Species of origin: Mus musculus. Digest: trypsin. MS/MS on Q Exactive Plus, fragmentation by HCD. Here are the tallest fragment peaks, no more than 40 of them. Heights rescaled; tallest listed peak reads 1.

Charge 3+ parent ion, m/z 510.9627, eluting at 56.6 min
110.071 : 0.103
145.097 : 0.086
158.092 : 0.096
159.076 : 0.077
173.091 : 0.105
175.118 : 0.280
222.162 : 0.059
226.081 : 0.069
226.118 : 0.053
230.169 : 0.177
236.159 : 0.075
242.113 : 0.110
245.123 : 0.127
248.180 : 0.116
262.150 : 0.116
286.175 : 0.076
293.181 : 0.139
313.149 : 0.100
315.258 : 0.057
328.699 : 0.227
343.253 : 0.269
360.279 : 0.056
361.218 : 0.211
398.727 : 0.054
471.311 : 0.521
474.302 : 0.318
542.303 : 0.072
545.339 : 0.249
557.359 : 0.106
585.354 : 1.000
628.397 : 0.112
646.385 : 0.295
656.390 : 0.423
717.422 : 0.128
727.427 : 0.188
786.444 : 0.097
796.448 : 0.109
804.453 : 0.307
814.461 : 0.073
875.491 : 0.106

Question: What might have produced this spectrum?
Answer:
  [TMT6plex]-LQNAASATALVSR 99%

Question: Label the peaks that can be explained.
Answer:
145.097	int. AT-CO
158.092	y1-NH3
159.076	int. AS
173.091	int. AT
175.118	y1
230.169	intact tag
245.123	y2-NH3
262.150	y2
286.175	int. TAL
315.258	a1
343.253	b1
361.218	y3
471.311	b2
474.302	y4
545.339	y5
557.359	a3
585.354	b3
628.397	a4
646.385	y6
656.390	b4
717.422	y7
727.427	b5
786.444	y8-H2O
796.448	b6-H2O
804.453	y8
814.461	b6
875.491	y9

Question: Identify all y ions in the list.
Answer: y1, y2, y3, y4, y5, y6, y7, y8 and y9.